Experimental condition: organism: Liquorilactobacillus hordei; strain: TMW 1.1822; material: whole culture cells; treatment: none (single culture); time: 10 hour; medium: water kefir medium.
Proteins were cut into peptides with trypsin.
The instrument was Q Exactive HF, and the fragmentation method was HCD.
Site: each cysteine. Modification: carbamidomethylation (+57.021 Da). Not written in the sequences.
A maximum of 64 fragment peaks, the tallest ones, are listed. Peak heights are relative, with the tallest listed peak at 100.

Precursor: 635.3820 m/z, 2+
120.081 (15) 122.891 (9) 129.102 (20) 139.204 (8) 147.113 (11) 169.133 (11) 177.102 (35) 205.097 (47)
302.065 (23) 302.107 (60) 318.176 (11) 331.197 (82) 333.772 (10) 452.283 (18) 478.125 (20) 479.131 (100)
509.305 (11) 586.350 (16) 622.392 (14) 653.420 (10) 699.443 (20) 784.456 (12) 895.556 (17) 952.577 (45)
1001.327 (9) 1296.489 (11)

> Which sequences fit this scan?
GFLGPVLAAIPSK 99%

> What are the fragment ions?
Imm-F 120.081; y(1)-H2O+ 129.102; y(1)+ 147.113; a(2)+ 177.102; b(2)+ 205.097; b(3)+ 318.176; y(3)+ 331.197; internal-PVLAA 452.283; y(6)+ 586.350; y(7)+ 699.443; y(9)+ 895.556; y(10)+ 952.577

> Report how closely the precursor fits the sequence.
The m/z calculates to 635.3819, so the error is +0.1 ppm.

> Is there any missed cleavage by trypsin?
Missed cleavages: none.